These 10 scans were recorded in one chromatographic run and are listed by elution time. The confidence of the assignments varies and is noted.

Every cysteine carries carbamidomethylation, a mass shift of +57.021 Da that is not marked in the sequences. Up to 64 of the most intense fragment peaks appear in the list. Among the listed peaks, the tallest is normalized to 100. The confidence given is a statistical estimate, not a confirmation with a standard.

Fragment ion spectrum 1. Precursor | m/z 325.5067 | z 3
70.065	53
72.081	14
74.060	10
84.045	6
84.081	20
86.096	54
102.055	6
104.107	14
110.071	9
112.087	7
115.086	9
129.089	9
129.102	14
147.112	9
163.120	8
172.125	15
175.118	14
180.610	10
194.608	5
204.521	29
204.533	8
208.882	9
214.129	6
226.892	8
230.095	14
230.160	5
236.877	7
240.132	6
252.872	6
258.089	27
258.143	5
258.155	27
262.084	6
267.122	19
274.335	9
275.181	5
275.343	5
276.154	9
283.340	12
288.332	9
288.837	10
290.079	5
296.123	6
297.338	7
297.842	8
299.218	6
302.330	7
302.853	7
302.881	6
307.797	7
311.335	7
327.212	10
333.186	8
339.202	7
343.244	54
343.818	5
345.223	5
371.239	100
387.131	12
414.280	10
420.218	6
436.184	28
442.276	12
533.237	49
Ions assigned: immonium P = 70.065, y1^2+ = 74.060, immonium K-NH3 = 84.081, immonium L/I = 86.096, immonium R-NH3 = 112.087, y1-H2O = 129.102, y1 = 147.112, int(PC-CO) = 230.095, a2 = 230.160, int(PC) = 258.089, y2-H2O = 258.143, b2 = 258.155, int(CQ[Deamidated]-CO) = 262.084, y4^2+ = 267.122, y2 = 276.154, int(CQ[Deamidated]) = 290.079, a3 = 343.244, b3 = 371.239, int(PCQ[Deamidated]) = 387.131, a4 = 414.280, y3 = 436.184, b4 = 442.276, y4 = 533.237
Rank 1: RTIAPCQ[Deamidated]K
Confidence in the match: secure
Matched intensity: 61%

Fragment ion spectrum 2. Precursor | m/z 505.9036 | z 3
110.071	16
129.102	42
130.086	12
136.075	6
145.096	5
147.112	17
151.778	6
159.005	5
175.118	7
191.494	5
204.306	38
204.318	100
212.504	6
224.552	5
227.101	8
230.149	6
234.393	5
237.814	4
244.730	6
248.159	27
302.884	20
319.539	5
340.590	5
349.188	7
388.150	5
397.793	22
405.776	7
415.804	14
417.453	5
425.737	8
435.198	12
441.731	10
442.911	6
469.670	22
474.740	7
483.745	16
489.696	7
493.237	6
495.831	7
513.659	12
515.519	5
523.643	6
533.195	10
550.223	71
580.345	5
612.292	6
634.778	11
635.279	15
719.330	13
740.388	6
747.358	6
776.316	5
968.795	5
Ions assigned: y1-H2O = 129.102, y1-NH3 = 130.086, immonium Y = 136.075, y1 = 147.112, y2-H2O = 230.149, y2 = 248.159, b3 = 435.198, y8-H2O^2+ = 474.740, y8^2+ = 483.745, int(VQKD[Cation:Na]) = 493.237, b4-NH3 = 533.195, b4 = 550.223, b10^2+ = 634.778, b10^2+ isotope = 635.279, int(PEVQKD[Cation:Na]) = 719.330, y6 = 740.388, b6 = 776.316
Rank 1: RYDDPEVQKDTK plus a sodium ion in place of a proton (+21.982 Da), site not determined
Confidence in the match: uncertain

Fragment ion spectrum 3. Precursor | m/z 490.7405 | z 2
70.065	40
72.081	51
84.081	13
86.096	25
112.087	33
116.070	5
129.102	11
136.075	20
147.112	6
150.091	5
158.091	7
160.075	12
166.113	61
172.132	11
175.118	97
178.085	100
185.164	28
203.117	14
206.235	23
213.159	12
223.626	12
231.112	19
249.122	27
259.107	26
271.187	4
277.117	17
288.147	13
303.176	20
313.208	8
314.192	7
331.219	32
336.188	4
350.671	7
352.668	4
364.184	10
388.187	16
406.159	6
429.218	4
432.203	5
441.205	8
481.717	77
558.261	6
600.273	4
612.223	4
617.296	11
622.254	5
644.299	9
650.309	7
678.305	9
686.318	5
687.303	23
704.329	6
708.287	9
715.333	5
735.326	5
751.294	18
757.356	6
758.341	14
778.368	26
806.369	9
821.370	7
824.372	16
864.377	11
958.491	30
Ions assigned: immonium V = 72.081, immonium L/I = 86.096, immonium R-NH3 = 112.087, y1-NH3 = 158.091, y1 = 175.118, a2 = 185.164, b2 = 213.159, y3 = 303.176, a3 = 336.188, b3 = 364.184, y8-H2O^2+ = 432.203, y8^2+ = 441.205, y6-NH3 = 600.273, y6 = 617.296, a6 = 650.309, b6 = 678.305, b7 = 735.326, y7-NH3 = 751.294, a8 = 778.368, b8 = 806.369, y8-NH3 = 864.377
Rank 1: VLENAEGAR and a sodium ion in place of a proton (+21.982 Da), position not fixed by the fragments
Confidence in the match: probable

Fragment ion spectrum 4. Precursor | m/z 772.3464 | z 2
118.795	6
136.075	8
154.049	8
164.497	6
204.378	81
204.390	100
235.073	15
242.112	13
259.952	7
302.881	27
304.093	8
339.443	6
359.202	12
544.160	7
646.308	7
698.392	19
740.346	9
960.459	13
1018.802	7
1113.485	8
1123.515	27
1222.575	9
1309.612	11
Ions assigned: none made
Rank 1: unassigned

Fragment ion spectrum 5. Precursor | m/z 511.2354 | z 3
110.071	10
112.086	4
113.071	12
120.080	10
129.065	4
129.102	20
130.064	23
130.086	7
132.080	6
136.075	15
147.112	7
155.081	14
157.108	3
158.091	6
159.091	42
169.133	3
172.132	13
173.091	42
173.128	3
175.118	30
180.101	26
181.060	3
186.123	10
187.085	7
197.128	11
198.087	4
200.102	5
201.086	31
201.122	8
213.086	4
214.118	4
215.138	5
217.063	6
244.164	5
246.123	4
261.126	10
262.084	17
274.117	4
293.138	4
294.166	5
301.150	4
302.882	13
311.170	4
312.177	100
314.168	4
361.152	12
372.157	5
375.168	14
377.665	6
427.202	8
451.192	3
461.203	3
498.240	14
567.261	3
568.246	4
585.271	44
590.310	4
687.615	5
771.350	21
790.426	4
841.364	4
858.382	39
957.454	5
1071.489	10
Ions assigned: immonium H = 110.071, immonium R-NH3 = 112.086, y1-H2O = 157.108, y1-NH3 = 158.091, immonium W = 159.091, a2 = 173.091, y1 = 175.118, int(NV-CO) = 186.123, b2 = 201.086, int(NV) = 214.118, int(SW-CO) = 246.123, int(IM[Oxidation]) = 261.126, int(M[Oxidation]N) = 262.084, int(SW) = 274.117, y5^2+ = 293.138, y2-H2O = 294.166, int(NVS) = 301.150, y2 = 312.177, b3 = 314.168, int(M[Oxidation]NV) = 361.152, int(IM[Oxidation]N) = 375.168, y6-NH3^2+ = 377.665, y3 = 427.202, b4 = 461.203, y4 = 498.240, y5-H2O = 567.261, y5-NH3 = 568.246, y5 = 585.271, y6 = 771.350, y7-NH3 = 841.364, y7 = 858.382, y8 = 957.454, y9 = 1071.489
Rank 1: AQ[Deamidated]IM[Oxidation]NVSWSADHR
Confidence in the match: secure
Matched intensity: 67%

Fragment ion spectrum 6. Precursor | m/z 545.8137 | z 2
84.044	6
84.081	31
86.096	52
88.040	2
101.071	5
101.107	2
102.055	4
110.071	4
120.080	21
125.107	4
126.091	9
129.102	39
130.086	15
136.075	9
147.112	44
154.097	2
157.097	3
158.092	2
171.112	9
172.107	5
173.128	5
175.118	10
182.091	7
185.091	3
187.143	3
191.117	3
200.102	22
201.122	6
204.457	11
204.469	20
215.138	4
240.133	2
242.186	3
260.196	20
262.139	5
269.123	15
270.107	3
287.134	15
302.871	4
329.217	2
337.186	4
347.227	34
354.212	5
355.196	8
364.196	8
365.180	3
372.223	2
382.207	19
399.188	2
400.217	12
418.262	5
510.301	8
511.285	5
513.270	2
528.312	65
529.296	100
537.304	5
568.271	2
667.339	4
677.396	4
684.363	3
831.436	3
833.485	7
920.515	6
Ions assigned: immonium K-NH3 = 84.081, immonium L/I = 86.096, immonium K = 101.107, immonium F = 120.080, y1-H2O = 129.102, y1-NH3 = 130.086, y1 = 147.112, b1 = 171.112, b2-H2O = 240.133, y2-H2O = 242.186, y2 = 260.196, precursor-NH3^2+ = 537.304, b6-NH3 = 568.271, b7-NH3 = 667.339, y6 = 677.396, b7 = 684.363, b8 = 831.436, y8 = 833.485, y9 = 920.515
Rank 1: [Acetyl]-KSGVGNVFIK
Confidence in the match: probable
Matched intensity: 36%

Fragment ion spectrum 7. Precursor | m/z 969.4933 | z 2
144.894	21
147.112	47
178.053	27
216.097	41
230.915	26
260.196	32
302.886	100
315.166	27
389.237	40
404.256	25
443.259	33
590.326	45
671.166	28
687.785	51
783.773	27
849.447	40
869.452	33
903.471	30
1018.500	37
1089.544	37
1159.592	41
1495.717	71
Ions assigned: y1 = 147.112, int(SQ) = 216.097, y2 = 260.196, int(SQV) = 315.166, y3 = 389.237, b4 = 443.259, b5 = 590.326, b8 = 849.447, y8 = 903.471, y9 = 1018.500, y10 = 1089.544, y14 = 1495.717
Rank 1: KSQVFSTAADGQ[Deamidated]TQVEIK
Confidence in the match: uncertain
Runners-up: KSQVFSTAADGQTQ[Deamidated]VEIK - uncertain
Localization is not certain.

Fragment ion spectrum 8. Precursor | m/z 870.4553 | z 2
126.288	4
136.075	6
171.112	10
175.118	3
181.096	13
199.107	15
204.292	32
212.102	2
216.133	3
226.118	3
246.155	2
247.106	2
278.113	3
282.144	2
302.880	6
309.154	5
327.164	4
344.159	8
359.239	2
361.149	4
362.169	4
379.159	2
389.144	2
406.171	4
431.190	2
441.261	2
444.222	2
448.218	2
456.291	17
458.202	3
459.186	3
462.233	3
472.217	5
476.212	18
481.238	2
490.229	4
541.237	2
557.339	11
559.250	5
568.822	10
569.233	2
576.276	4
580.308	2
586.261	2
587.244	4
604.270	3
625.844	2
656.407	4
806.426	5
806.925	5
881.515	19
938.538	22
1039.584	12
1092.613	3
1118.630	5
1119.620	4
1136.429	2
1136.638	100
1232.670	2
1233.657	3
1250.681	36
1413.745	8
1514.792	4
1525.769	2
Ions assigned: immonium Y = 136.075, int(PT-CO) = 171.112, y1 = 175.118, int(PT-H2O) = 181.096, int(PT) = 199.107, int(NP) = 212.102, b3 = 226.118, y2 = 246.155, int(YN) = 278.113, b4-H2O = 309.154, b4 = 327.164, int(PTY-H2O) = 344.159, y3 = 359.239, int(TYN-H2O) = 361.149, int(PTY) = 362.169, int(TYN) = 379.159, y8^2+ = 441.261, y4 = 456.291, a5 = 462.233, b5-H2O = 472.217, int(PTYN) = 476.212, int(PTGPQ) = 481.238, b5 = 490.229, y5 = 557.339, y11^2+ = 568.822, a6 = 576.276, int(PTGPQV) = 580.308, b6-H2O = 586.261, b6-NH3 = 587.244, b6 = 604.270, y12^2+ = 625.844, y6 = 656.407, y15^2+ = 806.426, y15^2+ isotope = 806.925, y8 = 881.515, y9 = 938.538, y10 = 1039.584, y11-H2O = 1118.630, y11-NH3 = 1119.620, y11 = 1136.638, y12-H2O = 1232.670, y12-NH3 = 1233.657, y12 = 1250.681, y13 = 1413.745, y14 = 1514.792
Rank 1: GAPTYNPTGPQVTPLAR
Confidence in the match: favoured

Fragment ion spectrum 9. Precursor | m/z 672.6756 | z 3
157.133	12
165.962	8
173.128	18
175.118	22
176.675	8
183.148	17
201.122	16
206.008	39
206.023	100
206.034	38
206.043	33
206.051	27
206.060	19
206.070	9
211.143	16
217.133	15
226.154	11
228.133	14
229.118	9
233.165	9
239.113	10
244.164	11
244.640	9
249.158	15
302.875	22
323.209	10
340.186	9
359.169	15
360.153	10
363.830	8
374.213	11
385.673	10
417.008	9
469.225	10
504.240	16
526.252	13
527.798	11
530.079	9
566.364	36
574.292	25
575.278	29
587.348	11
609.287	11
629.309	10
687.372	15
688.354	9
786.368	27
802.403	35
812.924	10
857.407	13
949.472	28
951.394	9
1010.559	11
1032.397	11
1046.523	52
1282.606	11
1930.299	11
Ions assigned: a2 = 157.133, y1 = 175.118, int(PLE) = 340.186, int(PFN[Deamidated]) = 360.153, y3 = 374.213, int(PLEE) = 469.225, int(PLEEG) = 526.252, y5 = 574.292, y6 = 687.372, y7 = 802.403, b8 = 857.407, y8 = 949.472, y9 = 1046.523
Rank 1: IAPLEEGM[Oxidation]LPFN[Deamidated]LAEAQR
Confidence in the match: uncertain
Runners-up: IAPLEEGM[Oxidation]LPFNLAEAQ[Deamidated]R - outside chance
Localization is not certain.

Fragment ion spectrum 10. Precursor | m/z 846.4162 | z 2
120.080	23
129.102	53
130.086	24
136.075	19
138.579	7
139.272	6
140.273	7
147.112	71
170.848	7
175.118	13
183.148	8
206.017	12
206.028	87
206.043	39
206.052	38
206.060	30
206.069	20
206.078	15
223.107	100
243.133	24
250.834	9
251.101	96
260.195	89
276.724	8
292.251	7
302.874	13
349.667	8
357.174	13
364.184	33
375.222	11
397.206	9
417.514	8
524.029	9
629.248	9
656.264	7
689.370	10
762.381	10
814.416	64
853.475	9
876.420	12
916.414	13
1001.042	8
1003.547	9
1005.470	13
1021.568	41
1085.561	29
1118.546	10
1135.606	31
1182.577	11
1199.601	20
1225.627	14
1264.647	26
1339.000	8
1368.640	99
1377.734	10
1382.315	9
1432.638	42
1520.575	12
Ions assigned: immonium F = 120.080, y1-H2O = 129.102, y1-NH3 = 130.086, immonium Y = 136.075, y1 = 147.112, a2 = 223.107, b2 = 251.101, y2 = 260.195, int(LEN) = 357.174, b3 = 364.184, y3 = 397.206, int(PAFM[Oxidation]LL) = 689.370, precursor-CH4SO^2+ = 814.416, y7-CH4SO = 853.475, y9-CH4SO = 1021.568, y9 = 1085.561, b10-CH4SO = 1118.546, y10-CH4SO = 1135.606, y10-NH3 = 1182.577, y10 = 1199.601, y11-CH4SO = 1264.647, b12-CH4SO = 1368.640, y12-CH4SO = 1377.734, b12 = 1432.638
Rank 1: SYLENPAFM[Oxidation]LLDLK, carrying a sodium ion in place of a proton (+21.982 Da) at an undetermined site
Confidence in the match: probable

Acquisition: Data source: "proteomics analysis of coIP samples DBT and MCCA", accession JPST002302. Origin (species): Mus musculus. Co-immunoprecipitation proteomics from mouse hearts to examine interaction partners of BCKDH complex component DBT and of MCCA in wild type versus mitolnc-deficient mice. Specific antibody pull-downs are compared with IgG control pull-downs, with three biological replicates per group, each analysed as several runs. Peptides were generated by digestion with trypsin. Precursors were fragmented using HCD; instrument: Q Exactive.